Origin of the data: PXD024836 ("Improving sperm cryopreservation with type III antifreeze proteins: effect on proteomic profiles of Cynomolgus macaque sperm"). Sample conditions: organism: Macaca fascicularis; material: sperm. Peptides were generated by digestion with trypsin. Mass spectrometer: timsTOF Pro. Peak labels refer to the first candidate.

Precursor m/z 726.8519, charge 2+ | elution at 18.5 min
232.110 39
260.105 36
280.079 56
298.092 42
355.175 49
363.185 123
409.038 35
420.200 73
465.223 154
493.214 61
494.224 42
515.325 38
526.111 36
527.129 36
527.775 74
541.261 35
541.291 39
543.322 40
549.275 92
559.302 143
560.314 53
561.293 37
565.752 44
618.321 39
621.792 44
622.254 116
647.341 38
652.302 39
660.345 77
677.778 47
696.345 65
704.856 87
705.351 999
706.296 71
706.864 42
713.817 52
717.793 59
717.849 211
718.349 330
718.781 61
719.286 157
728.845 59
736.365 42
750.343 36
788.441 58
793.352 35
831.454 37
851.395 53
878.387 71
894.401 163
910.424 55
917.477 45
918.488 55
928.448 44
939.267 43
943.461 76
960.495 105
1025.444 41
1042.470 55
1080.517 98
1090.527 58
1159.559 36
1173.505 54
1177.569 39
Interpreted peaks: no ion series assigned
Rank 1: no confident match